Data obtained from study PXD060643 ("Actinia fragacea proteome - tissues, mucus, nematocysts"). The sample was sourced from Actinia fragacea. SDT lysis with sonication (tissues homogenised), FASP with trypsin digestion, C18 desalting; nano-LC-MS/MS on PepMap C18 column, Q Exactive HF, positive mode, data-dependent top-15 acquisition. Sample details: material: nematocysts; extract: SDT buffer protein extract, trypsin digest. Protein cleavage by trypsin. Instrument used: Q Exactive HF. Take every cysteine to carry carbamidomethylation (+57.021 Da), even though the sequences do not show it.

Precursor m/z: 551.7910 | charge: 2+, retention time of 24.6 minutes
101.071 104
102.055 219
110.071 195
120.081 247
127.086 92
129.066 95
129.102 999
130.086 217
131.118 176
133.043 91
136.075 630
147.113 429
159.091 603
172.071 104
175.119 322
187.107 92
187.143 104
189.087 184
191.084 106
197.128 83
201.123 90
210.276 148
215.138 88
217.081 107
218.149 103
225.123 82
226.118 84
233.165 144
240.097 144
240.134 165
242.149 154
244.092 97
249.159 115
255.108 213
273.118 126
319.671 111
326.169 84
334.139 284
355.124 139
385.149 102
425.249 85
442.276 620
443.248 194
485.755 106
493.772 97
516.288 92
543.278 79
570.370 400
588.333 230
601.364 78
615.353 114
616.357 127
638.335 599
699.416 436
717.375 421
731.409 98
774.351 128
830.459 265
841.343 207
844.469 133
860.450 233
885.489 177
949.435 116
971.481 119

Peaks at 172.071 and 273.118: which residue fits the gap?
For a gap of 101.047, the match is threonine (T), with residue mass 101.048.

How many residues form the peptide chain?
Number of residues: 11.

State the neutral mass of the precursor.
1101.567 Da, i.e. (m/z − 1.00728) × 2.

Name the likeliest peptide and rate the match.
  NGTIEGAELAK, probability 0.99

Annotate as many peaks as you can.
147.113 -> y1 +K, 218.149 -> y2 +A, 588.333 -> y6, 717.375 -> y7 +E, 830.459 -> y8 +I, 172.071 -> b2 +NG, 273.118 -> b3 +T, 129.102 -> y1-H2O, 130.086 -> y1-NH3, 201.123 -> y2-NH3, 443.248 -> y4-NH3, 255.108 -> b3-H2O, 543.278 -> p-NH3++, 102.055 -> immonium E

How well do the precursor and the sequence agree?
The calculated m/z equals 551.7906; accordingly, the error equals +0.8 ppm.